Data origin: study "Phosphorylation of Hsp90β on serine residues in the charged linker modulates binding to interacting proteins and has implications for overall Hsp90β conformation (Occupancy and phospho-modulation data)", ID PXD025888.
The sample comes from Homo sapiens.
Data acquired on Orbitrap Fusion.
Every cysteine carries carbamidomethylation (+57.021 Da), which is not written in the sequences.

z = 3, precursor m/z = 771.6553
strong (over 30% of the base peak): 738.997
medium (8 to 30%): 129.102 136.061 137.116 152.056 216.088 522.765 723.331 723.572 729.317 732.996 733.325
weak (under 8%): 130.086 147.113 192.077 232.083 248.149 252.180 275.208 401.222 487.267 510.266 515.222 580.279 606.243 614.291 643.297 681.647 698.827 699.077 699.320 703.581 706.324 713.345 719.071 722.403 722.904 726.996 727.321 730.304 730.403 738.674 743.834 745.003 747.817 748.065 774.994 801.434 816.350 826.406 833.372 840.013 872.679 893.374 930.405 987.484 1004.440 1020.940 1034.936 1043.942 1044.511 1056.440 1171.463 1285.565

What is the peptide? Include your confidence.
{"GDRGEVDSNGS[Phospho]DGGEASRGPWK": "98%"}

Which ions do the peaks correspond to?
  147.113 y1
  487.267 y4
  730.403 y6
  801.434 y7
  401.222 y7^2+
  522.765 y10^2+
  580.279 y11^2+
  515.222 b5
  614.291 b6
  729.317 b7
  816.350 b8
  129.102 y1-H2O
  130.086 y1-NH3
  643.297 y13-H3PO4^2+
  743.834 y15-H3PO4^2+
  1056.440 b11-H3PO4
  1171.463 b12-H3PO4
  893.374 b19-H3PO4^2+
  1034.936 b21-H3PO4^2+
  738.997 parent-H3PO4^3+

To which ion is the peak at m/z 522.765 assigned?
m/z 522.765 is y10^2+: the last 10 residues (GGEASRGPWK), charge 2+.